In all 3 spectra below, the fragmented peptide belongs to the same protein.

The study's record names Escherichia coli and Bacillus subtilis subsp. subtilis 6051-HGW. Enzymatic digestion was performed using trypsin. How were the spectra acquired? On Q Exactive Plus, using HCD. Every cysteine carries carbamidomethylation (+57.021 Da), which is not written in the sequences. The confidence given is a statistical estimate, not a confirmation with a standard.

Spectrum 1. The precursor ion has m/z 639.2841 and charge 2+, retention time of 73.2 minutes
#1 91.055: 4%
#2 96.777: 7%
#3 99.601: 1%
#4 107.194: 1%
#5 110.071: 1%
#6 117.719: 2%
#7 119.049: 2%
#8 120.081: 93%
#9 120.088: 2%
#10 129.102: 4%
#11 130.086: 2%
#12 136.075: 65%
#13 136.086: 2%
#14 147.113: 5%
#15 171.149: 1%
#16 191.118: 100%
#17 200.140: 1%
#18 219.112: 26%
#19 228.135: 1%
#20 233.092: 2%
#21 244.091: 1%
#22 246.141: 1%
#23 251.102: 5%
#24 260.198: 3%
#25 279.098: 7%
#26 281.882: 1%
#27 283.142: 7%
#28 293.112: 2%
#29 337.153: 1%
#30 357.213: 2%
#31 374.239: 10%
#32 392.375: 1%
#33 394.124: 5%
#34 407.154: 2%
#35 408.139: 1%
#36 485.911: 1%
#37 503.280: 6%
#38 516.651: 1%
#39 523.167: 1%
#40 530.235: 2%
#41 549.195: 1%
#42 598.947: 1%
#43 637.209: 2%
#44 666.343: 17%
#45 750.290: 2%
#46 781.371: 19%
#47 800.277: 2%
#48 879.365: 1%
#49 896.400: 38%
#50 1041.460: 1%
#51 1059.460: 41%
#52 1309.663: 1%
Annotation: y1 +K (147.113); y2 +L (260.198); y3 +N (374.239); y4 +E (503.280); y5 +Y (666.343); y6 +D (781.371); y7 +D (896.400); y8 +Y (1059.460); y8(2+) (530.235); b2 +AF (219.112); y1-H2O (129.102); y1-NH3 (130.086); y3-NH3 (357.213); y7-NH3 (879.365); y8-H2O (1041.460); a2 (191.118); internal-NL-CO (200.140); internal-NL (228.135); internal-EN (244.091); internal-YD-CO (251.102); internal-YD (279.098); internal-YE (293.112); internal-YDD (394.124); internal-YEN (407.154); internal-DYE (408.139); internal-DDYE (523.167); immonium F (120.081); immonium Y (136.075)
Peptide matches:
#1 AFYDDYENLK: 90%

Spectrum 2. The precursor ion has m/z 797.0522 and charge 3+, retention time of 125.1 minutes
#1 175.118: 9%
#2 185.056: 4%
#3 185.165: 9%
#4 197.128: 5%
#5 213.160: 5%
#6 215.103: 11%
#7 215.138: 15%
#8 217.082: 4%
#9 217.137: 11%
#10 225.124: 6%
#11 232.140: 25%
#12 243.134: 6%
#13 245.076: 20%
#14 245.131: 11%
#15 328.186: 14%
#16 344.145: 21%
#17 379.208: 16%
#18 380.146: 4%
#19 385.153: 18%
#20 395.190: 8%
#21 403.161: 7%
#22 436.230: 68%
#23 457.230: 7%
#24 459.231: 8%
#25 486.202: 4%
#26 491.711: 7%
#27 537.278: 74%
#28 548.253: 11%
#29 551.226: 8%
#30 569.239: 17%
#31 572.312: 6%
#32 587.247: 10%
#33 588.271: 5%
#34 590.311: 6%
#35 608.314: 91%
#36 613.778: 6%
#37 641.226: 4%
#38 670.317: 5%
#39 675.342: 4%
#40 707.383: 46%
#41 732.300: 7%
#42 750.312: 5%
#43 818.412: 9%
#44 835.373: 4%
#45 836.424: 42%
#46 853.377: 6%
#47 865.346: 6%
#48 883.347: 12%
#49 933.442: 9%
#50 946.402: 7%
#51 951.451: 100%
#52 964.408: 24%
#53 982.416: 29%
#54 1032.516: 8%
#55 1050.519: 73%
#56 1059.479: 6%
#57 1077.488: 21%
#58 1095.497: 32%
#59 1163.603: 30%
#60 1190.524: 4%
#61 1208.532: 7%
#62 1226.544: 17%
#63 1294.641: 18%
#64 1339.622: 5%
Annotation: y1 +R (175.118); y2 +G (232.140); y3 +F (379.208); y4 +G (436.230); y5 +T (537.278); y6 +A (608.314); y7 +V (707.383); y8 +E (836.424); y9 +D (951.451); y10 +V (1050.519); y11 +I (1163.603); y12 +M (1294.641); b2 +EL (243.134); b3 +C (403.161); b7 (883.347); b8 +V (982.416); b9 +L (1095.497); b10 +M (1226.544); b11 +I (1339.622); y8-H2O (818.412); y9-H2O (933.442); y10-H2O (1032.516); b2-H2O (225.124); b3-H2O (385.153); b4-H2O (486.202); b5-H2O (587.247); b6-H2O (750.312); b8-H2O (964.408); b9-H2O (1077.488); b10-H2O (1208.532); a2 (215.138); internal-VL-CO (185.165); internal-VL (213.160); internal-DV (215.103); internal-DE-CO (217.082); internal-LM-CO (217.137); internal-DE (245.076); internal-LM (245.131); internal-DVL (328.186); internal-VDE (344.145); internal-TYD (380.146); internal-IVDE (457.230)
Peptide matches:
#1 ELCTTYDVLMIVDEVATGFGR: 99%

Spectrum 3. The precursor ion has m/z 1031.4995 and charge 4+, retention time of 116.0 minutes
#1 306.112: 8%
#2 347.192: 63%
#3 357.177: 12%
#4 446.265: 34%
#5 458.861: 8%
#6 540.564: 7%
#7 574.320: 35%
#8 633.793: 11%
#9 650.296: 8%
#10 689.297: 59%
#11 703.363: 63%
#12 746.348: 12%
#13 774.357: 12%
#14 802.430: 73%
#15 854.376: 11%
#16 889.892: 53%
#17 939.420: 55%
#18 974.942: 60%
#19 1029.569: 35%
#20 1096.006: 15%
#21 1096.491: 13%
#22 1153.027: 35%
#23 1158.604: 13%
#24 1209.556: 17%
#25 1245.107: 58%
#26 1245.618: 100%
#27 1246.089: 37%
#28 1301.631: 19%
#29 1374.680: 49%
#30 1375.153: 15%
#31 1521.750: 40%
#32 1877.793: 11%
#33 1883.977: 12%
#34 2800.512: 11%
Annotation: y3 +AEK (347.192); y4 +V (446.265); y5 +Q (574.320); y6 +E (703.363); y7 +V (802.430); y9 +NI (1029.569); y10 +E (1158.604); y11 +S (1245.618); y12 +E (1374.680); y13 +F (1521.750); b12(2+) (689.297); b14(2+) +LG (774.357); b15(2+) +C (854.376); b16(2+) +A (889.892); b17(2+) +V (939.420); b18(2+) +A (974.942); b18(3+) (650.296); b20(2+) +LE (1096.006); b21(2+) +N (1153.027); b22(2+) +L (1209.556); b23(2+) +A (1245.107); b24(2+) +L (1301.631); b25(2+) +F (1375.153); internal-LEN (357.177)
Peptide matches:
#1 TFFHGHSYTGNQLGCAVALENLALFESENIVEQVAEK: 99%

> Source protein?
L-Lysine--8-amino-7-oxononanoate transaminase (bioK, P53555, Bacillus subtilis).

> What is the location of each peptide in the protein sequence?
ELCTTYDVLMIVDEVATGFGR (239-259), AFYDDYENLK (301-310), TFFHGHSYTGNQLGCAVALENLALFESENIVEQVAEK (311-347).

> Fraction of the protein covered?
They account for 68 of the protein's 448 residues (15%).